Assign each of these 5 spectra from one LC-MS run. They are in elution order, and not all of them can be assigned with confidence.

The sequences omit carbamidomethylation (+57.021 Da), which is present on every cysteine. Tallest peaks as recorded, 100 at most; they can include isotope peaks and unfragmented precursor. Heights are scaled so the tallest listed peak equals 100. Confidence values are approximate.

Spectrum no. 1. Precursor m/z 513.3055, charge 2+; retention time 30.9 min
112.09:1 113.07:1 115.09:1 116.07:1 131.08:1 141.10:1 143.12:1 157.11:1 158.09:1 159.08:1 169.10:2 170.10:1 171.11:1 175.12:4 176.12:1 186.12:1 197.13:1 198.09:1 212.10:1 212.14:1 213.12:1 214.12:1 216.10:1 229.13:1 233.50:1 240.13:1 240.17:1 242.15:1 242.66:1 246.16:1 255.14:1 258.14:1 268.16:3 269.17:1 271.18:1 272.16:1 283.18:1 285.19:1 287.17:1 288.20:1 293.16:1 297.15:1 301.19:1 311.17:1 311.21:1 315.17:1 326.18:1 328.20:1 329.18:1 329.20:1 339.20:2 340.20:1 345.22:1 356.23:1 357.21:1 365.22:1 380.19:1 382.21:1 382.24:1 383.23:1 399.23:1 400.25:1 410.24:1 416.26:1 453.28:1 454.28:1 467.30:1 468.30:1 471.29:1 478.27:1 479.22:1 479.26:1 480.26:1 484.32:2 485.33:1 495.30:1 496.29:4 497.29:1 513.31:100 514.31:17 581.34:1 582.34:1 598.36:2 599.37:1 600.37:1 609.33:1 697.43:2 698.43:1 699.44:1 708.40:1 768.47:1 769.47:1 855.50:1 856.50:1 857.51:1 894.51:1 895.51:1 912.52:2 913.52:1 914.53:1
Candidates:
* VNTVAPGVIR (30%)
Precursor neutral mass: 1024.596 Da
Explained peaks:
mz,ion
175.12,y1
288.20,y2
271.18,y5^2
356.23,y7^2
214.12,b2
315.17,b3
157.11,y1-H2O
158.09,y1-NH3
297.15,b3-H2O
186.12,a2
287.17,a3
112.09,Imm-R-NH3
176.12,y1 13C

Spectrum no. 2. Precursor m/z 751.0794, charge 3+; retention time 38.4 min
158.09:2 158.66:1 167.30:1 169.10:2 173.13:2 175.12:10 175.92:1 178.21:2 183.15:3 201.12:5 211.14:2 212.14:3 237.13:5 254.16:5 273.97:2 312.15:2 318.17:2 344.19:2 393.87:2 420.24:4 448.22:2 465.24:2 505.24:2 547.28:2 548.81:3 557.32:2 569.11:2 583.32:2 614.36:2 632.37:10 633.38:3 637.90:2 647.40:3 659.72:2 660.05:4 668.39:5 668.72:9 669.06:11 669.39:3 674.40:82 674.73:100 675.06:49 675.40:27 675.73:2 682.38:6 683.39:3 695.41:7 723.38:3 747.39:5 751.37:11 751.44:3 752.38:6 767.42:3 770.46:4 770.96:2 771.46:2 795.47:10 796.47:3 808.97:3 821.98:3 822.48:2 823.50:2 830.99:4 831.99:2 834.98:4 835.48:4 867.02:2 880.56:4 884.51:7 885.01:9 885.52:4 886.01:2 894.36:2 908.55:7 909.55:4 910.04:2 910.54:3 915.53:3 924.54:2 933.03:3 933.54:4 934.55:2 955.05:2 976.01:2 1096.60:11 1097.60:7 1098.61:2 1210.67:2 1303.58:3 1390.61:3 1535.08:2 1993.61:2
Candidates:
* DDPRVETVLLPIRDGLTVSR (90%)
Molecular formula: C97H167N29O32 | Calculated mass: 2250.2332 Da | Mass error: -7.5 ppm | Explained intensity: 64% | Protein's organism: Flavobacterium johnsoniae | Precursor neutral mass: 2250.216 Da
Explained peaks:
mz,ion
175.12,y1
632.37,y6
747.39,y7
557.32,y10^2
770.46,y14^2
834.98,y15^2
884.51,y16^2
674.40,y18^3
158.09,y1-NH3
344.19,y3-NH3
614.36,y6-H2O
1096.60,y10-NH3
548.81,y10-NH3^2
583.32,int PRVET
682.38,int PRVETV
633.38,y6 13C
674.73,y18^3 13C
675.06,y18^3 13C2
675.40,y18^3 13C3
683.39,int PRVETV 13C
770.96,y14^2 13C
771.46,y14^2 13C2
835.48,y15^2 13C
885.01,y16^2 13C
885.52,y16^2 13C2
886.01,y16^2 13C3
1097.60,y10-NH3 13C
1098.61,y10-NH3 13C2

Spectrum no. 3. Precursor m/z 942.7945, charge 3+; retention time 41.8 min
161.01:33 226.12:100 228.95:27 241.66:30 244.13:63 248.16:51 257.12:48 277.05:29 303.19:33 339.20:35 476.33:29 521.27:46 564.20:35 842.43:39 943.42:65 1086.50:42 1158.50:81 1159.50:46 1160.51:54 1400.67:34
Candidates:
* DKTQQQIDEILDKISQSGYDCLTK (90%)
Molecular formula: C119H196N32O45S | Calculated mass: 2825.3753 Da | Mass error: -4.8 ppm | Explained intensity: 62% | Protein's organism: Flavobacterium johnsoniae | Precursor neutral mass: 2825.362 Da
Explained peaks:
mz,ion
248.16,y2
521.27,y4
1158.50,y10
244.13,b2
842.43,b7
1086.50,b9
226.12,b2-H2O
257.12,int QQ
1159.50,y10 13C
1160.51,y10 13C2

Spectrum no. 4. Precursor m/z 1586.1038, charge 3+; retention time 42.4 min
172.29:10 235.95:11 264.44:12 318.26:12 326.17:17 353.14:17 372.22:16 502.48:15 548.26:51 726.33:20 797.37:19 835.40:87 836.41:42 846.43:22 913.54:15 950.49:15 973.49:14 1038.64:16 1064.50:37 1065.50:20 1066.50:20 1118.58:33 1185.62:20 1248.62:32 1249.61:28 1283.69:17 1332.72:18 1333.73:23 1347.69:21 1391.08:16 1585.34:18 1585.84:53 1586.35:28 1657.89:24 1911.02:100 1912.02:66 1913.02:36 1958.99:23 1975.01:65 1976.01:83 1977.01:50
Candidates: unidentified
Precursor neutral mass: 4755.290 Da

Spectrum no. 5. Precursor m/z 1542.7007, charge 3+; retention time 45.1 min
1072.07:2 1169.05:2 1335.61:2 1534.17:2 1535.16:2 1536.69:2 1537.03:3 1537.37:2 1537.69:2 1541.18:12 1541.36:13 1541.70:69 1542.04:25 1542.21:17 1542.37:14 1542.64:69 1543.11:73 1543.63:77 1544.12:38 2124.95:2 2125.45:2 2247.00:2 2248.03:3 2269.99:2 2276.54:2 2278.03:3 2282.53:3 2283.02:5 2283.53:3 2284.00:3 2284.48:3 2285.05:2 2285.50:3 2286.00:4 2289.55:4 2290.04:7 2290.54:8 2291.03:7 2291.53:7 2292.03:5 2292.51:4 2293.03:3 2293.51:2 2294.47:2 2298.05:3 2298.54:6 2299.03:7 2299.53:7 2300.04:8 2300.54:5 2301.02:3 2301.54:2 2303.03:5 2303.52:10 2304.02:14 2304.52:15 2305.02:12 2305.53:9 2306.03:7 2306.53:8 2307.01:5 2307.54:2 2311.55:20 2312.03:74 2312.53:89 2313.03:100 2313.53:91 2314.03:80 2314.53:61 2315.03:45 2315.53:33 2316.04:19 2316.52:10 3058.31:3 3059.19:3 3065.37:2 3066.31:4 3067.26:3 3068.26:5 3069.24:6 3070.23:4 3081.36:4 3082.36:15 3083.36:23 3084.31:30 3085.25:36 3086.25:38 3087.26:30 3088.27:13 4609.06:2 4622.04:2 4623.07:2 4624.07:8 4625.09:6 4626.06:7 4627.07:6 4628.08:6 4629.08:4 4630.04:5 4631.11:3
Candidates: unknown
Precursor neutral mass: 4625.080 Da

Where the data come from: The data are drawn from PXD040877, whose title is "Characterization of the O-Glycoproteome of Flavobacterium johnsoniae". Organism: Flavobacterium johnsoniae UW101. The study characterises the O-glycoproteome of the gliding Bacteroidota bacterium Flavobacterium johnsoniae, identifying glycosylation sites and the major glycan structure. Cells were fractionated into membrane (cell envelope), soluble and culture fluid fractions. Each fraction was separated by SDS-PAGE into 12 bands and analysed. Sample conditions: strain: UW101; material: soluble fraction; extract: SDS-PAGE gel bands, trypsin digest. Peptides were generated by digestion with trypsin. Measured on Orbitrap Fusion Lumos.